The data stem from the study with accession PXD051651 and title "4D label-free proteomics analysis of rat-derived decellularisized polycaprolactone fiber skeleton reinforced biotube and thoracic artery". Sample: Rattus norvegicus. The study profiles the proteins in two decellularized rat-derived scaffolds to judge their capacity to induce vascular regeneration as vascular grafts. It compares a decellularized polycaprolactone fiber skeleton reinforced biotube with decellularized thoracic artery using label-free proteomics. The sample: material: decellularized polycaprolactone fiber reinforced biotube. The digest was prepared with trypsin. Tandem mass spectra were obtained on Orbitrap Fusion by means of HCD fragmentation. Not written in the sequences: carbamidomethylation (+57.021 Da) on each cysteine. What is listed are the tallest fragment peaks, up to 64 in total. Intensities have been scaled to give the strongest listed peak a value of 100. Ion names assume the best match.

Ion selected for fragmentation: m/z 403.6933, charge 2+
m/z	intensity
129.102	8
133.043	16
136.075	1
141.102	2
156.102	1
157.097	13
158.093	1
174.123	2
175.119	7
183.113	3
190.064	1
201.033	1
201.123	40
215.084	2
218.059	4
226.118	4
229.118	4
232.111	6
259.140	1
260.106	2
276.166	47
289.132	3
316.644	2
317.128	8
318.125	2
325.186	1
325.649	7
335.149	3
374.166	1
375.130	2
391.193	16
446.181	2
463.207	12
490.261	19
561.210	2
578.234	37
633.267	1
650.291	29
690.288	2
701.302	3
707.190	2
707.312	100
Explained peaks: 175.119 y1 | 276.166 y2 | 391.193 y3 | 490.261 y4 | 650.291 y5 | 325.649 y5^2+ | 707.312 y6 | 157.097 b2 | 317.128 b3 | 158.093 y1-NH3 | 259.140 y2-NH3 | 374.166 y3-NH3 | 633.267 y5-NH3 | 316.644 y5-H2O^2+ | 690.288 y6-NH3 | 129.102 a2 | 289.132 a3 | 190.064 int. GC-CO | 218.059 int. GC | 232.111 int. CV-CO | 260.106 int. CV | 375.130 int. CVD | 133.043 Imm-C(cam)
Plausible peptides:
- VGCVDTR - 99%
Mods: only the fixed ones; Monoisotopic mass: 805.3752 Da; Error: -4.0 ppm; Share of listed intensity explained: 70%; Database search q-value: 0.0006; Protein match: Fibrillin-1 (Fbn1, A6HPX0); Protein's organism: Rattus norvegicus; Neutral mass: 805.372 Da; Stretches of unproven order: none